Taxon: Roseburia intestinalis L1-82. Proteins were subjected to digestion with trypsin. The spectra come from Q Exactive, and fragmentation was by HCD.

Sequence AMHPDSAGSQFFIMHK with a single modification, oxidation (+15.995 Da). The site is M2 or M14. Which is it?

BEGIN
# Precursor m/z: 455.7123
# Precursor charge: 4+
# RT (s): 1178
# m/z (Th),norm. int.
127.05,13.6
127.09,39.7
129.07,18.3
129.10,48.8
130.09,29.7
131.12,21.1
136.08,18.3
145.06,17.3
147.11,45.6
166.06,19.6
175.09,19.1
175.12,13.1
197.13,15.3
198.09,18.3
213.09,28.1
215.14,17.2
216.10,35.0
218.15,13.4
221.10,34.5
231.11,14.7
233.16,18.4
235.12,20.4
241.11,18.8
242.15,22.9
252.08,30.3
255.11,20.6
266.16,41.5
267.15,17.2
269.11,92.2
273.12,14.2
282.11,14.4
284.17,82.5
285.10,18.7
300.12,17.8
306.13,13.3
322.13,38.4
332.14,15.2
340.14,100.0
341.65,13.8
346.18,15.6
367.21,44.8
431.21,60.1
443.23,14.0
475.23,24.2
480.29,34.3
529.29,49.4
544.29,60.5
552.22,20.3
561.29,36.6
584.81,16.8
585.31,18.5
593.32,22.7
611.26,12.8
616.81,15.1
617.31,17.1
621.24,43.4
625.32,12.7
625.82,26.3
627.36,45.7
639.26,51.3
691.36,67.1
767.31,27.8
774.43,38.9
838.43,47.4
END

The ions b3 at 340.14, y4 at 544.29 and y5 at 691.36 fit M14 and not M2. site: M14 | peptide: AMHPDSAGSQFFIM[Oxidation]HK.

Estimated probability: 99%
What each peak is:
147.11  y1
284.17  y2
431.21  y3
544.29  y4
691.36  y5
346.18  y5(2+)
838.43  y6
340.14  b3
552.22  b5
639.26  b6
767.31  b8
129.10  y1-18
130.09  y1-17
266.16  y2-18
367.21  y3-64
480.29  y4-64
627.36  y5-64
774.43  y6-64
475.23  y7-17(2+)
322.13  b3-18
621.24  b6-18
175.09  a2
611.26  a6
198.09  internal SAG-18
216.10  internal SAG
255.11  internal GSQ-18
273.12  internal GSQ
282.11  internal PDS-18
300.12  internal PDS